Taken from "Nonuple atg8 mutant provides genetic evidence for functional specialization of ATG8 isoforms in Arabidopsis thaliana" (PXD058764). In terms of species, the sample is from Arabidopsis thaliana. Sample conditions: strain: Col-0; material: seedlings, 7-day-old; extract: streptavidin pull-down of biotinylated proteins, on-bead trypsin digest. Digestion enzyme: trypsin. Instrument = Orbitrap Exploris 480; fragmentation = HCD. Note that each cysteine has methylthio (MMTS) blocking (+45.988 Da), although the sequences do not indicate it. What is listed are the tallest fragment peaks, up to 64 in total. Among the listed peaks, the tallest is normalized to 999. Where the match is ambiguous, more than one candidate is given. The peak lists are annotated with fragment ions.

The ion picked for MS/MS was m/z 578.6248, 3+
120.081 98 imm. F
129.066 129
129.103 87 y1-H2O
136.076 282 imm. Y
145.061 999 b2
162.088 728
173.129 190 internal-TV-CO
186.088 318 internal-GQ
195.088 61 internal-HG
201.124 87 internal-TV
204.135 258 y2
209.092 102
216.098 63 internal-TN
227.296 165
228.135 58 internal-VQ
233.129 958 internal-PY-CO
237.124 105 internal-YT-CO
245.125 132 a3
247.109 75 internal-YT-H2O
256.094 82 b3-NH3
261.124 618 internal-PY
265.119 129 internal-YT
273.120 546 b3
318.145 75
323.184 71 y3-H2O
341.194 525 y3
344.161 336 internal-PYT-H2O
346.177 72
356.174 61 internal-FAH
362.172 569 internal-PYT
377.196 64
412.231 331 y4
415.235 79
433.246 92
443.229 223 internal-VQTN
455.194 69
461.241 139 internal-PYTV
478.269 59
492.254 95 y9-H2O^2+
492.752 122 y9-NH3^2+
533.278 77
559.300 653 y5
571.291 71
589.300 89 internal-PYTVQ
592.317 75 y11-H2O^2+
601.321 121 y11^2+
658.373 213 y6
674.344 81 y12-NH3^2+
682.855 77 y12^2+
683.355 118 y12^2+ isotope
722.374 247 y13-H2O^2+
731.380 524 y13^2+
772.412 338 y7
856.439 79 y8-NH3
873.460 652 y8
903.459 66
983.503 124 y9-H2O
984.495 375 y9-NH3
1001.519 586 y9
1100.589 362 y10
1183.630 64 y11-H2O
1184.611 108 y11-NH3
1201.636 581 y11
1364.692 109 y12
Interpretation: SGQPYTVQTNVFAHGK
Chance of being right: 99%
Molecular formula: C77H116N22O24; Calculated mass: 1732.8533 Da; Share of listed intensity explained: 88%; Bonds covered: 13 of 15; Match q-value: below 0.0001; Precursor neutral mass: 1732.853 Da